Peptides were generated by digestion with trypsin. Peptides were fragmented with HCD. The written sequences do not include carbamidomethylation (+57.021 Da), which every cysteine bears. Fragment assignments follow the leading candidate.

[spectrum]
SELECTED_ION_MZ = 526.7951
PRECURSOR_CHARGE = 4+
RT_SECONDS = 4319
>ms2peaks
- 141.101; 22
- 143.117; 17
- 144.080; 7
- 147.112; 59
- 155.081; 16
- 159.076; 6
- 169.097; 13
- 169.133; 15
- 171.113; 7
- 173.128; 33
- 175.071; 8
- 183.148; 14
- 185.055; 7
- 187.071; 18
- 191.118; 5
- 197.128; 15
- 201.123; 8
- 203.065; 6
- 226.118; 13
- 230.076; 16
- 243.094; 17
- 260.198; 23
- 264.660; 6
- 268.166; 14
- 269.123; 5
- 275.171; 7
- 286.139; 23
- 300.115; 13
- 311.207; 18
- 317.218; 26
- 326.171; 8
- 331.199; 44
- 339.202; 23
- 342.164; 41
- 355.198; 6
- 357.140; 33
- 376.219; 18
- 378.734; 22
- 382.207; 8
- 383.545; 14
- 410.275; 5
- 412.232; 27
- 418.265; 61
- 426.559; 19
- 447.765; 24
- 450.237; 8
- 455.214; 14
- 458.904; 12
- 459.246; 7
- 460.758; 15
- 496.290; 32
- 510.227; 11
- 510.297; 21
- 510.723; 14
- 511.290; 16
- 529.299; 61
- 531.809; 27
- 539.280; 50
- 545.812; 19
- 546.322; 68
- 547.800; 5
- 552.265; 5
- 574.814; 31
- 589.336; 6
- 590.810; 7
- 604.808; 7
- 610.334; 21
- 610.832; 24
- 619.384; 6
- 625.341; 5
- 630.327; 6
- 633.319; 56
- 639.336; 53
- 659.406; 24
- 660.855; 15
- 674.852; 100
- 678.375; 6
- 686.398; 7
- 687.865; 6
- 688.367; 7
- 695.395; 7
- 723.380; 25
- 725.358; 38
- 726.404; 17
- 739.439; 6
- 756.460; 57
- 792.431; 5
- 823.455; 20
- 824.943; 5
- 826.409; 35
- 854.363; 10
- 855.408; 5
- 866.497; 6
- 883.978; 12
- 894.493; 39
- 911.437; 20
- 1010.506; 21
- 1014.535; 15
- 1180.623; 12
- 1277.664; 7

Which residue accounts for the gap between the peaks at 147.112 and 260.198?
A gap of 113.086 fits leucine or isoleucine (L/I), residue mass 113.084.

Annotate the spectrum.
147.112 y1 +K | 260.198 y2 +I | 317.218 y3 +G | 418.265 y4 +T | 546.322 y5 +Q | 659.406 y6 +L | 756.460 y7 +P | 378.734 y7^2 | 1014.535 y9 +EE | 678.375 y18^3 | 169.097 b2 +AP | 226.118 b3 +G | 339.202 b4 +I | 894.493 b8 | 545.812 b10^2 +PV | 610.334 b11^2 +E | 674.852 b12^2 +E | 450.237 b12^3 | 723.380 b13^2 +P | 201.123 y4-17^2 | 529.299 y5-17 | 264.660 y5-18^2 | 824.943 y14-18^2 | 141.101 a2 | 311.207 a4 | 866.497 a8 | 268.166 int(PGI) | 326.171 int(PVE) | 455.214 int(PVEE) | 552.265 int(PVEEP) | 686.398 int(PGIVYR) | 610.832 b11^2 iso1

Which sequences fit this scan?
APGIVYRHPVEEPLQTGIK (prob. 99%)

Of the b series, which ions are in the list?
b2, b3, b4, b8, b10, b11, b12 and b13.